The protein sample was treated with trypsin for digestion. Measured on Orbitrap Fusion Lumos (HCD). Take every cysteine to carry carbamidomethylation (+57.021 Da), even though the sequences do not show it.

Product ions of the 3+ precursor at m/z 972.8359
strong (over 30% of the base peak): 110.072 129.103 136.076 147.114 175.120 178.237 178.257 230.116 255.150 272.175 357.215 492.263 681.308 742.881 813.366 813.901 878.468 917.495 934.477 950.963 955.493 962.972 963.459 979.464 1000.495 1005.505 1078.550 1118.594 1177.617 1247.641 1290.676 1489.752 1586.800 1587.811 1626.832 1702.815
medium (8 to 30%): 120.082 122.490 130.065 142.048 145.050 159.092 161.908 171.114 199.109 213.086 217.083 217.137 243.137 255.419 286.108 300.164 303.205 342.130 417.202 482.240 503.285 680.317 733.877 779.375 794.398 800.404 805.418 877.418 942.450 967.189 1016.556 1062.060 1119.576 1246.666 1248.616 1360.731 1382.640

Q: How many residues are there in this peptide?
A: Length: 27 residues.

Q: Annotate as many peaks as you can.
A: {"y1": 147.114, "y3": 303.205, "y5": 503.285, "y9": 917.495, "y10": 1016.556, "y12": 1246.666, "y15": 1489.752, "y16": 1626.832, "y16++": 813.901, "y21++": 1062.060, "y22++": 1118.594, "b5": 681.308, "b6": 794.398, "b8": 979.464, "b9": 1078.550, "b10": 1177.617, "b11": 1290.676, "b13++": 742.881, "b14++": 800.404, "b17++": 950.963, "b18++": 1000.495, "y1-H2O": 129.103, "y4-NH3": 357.215, "y5-H2O++": 243.137, "b7-H2O++": 417.202, "b13-H2O++": 733.877, "b17-NH3++": 942.450, "a2": 272.175, "internal LG": 171.114, "imm H": 110.072, "imm W": 159.092}

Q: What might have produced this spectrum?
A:
1. WLEDHLGQVVLHGDATEVATLEEAGVK: fairly confident